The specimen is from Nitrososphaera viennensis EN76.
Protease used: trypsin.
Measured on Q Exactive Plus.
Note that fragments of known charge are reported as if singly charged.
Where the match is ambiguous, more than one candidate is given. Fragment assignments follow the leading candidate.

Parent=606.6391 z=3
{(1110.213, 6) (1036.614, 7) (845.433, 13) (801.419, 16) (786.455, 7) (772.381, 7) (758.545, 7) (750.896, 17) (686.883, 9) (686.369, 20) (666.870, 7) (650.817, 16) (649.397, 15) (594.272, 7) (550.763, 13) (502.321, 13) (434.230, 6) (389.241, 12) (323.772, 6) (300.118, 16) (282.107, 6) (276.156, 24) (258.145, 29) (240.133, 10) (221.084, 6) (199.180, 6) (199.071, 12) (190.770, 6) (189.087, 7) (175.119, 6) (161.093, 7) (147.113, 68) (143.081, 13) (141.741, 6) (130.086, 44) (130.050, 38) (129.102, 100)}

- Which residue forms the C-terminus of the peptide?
  Lysine [K].

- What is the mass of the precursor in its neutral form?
  The neutral mass is 1816.895 Da, from (m/z − 1.00728) × 3.

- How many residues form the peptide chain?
  15 residues.

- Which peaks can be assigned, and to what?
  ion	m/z
y_1 +K	147.113
y_2 +E	276.156
y_3 +I	389.241
y_4 +L	502.321
y_5 +F	649.397
y_6 +H	786.455
y_11++	686.369
y_12++ +E	750.896
y_13++ +T	801.419
b_1 +[+42.0106]-S	130.050
y_1-H2O	129.102
y_1-NH3	130.086
y_2-H2O	258.145
b_2-H2O	199.071
b_3-H2O	300.118
a_2	189.087

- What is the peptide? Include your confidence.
  [+42.0106]-SSTESLRNDHFLIEK (prob. 99%)

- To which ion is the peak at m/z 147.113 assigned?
  You are looking at y_1 at m/z 147.113, which corresponds to the last residue (K), charge 1+.